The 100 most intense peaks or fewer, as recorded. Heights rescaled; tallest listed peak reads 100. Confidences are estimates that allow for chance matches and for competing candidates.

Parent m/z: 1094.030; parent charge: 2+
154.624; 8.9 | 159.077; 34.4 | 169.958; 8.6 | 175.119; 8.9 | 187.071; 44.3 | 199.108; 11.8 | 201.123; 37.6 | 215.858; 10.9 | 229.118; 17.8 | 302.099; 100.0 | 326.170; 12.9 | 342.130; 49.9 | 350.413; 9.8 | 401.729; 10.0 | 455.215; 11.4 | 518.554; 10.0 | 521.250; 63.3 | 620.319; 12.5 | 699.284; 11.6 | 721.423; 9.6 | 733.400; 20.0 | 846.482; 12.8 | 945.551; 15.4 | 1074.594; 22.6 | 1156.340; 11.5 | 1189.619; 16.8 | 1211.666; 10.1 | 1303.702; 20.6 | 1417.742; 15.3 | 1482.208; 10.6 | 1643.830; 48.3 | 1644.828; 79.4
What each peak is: y1 +R 175.119, y5 521.250, y6 +V 620.319, y7 +L 733.400, y8 +I 846.482, y9 +V 945.551, y10 +E 1074.594, y11 +D 1189.619, y13 +DI 1417.742, y15 +PE 1643.830, b2 +DA 187.071, b3 +D 302.099, a2 159.077, int. DI-CO 201.123, int. DI 229.118, int. PED 342.130, int. DIEP 455.215, int. PEDIDE 699.284, y15 isotope 1644.828
Rank 1: DADIEPEDIDEVILVGGMTR
Confidence in the match: 99%
Modifications: none | Formula: C92H151N23O36S | Share of listed intensity explained: 81% | Bond coverage: 12 of 19 | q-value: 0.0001 | Protein match: Iron-sulfur cluster biogenesis chaperone, mitochondrial (SSQ1, Q05931) | Location: 362-381 | Taxon: Saccharomyces cerevisiae | Stretches of unproven order: D1-A2, I4-E5, P6-E7, D8-I9, G16-T19

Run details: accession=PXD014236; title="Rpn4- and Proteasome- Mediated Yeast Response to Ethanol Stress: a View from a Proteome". The sample derives from Saccharomyces cerevisiae. Proteolysis: trypsin. Measurements were performed with Q Exactive HF as the instrument.